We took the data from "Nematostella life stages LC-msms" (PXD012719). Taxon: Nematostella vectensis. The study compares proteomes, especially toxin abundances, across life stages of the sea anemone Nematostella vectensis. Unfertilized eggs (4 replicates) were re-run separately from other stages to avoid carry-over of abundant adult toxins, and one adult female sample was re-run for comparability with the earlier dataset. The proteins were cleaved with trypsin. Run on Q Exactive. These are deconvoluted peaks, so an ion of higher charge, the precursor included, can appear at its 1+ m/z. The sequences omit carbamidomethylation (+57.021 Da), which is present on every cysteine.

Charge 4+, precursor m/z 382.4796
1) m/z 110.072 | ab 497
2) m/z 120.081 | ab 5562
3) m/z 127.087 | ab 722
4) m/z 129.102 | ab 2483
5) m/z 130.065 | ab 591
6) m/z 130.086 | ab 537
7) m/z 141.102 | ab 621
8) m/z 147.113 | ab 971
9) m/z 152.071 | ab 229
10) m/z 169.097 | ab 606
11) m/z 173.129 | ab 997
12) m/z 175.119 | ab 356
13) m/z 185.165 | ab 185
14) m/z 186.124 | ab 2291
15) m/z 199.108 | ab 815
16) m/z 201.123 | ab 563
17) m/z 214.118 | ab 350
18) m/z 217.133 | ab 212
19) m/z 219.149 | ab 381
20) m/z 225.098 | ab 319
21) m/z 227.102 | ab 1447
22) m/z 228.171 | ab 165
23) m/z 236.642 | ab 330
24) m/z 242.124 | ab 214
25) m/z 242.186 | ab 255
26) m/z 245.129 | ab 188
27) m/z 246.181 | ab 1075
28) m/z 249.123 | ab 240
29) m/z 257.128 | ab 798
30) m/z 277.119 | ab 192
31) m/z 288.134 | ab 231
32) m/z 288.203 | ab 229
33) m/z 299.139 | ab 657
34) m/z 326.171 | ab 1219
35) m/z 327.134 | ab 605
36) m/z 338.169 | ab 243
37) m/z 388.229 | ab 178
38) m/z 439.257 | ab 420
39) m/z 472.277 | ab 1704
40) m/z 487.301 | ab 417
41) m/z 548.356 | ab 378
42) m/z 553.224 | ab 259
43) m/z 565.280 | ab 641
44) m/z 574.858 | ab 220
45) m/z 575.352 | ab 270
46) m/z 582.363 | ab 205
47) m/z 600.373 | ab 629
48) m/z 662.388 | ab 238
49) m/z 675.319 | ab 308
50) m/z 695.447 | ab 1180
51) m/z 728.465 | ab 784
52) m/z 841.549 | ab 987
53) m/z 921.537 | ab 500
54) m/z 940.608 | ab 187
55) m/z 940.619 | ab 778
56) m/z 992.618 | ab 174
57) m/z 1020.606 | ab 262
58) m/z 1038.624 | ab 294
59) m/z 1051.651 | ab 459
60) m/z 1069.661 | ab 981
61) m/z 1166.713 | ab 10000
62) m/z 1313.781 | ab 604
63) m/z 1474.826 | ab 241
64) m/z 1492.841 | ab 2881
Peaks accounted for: [(120.081, "immonium F"), (129.102, "y1-H2O+"), (130.086, "y1-NH3+"), (147.113, "y1+"), (186.124, "a2+"), (199.108, "int PE-CO"), (214.118, "b2+"), (217.133, "int FP-CO"), (227.102, "int PE"), (228.171, "y2-H2O+"), (236.642, "y4++"), (242.186, "int LK"), (245.129, "int FP"), (246.181, "y2+"), (326.171, "int PEV"), (439.257, "int PEVL"), (472.277, "y4+"), (574.858, "y10-H2O++"), (575.352, "y10-NH3++"), (582.363, "y5-H2O+"), (600.373, "y5+"), (695.447, "int PEVLKK"), (728.465, "y6+"), (841.549, "y7+"), (940.619, "y8+"), (1051.651, "y9-H2O+"), (1069.661, "y9+"), (1166.713, "y10+"), (1313.781, "y11+")]
Best match: NVFPEVLKKPEVK
Assignment confidence: high, 99%
Chemical formula: C72H119N17O19
Monoisotopic mass: 1525.8868 Da
Intensity explained: 69%
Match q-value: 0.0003
Protein's organism: Nematostella vectensis
Neutral mass: 1525.889 Da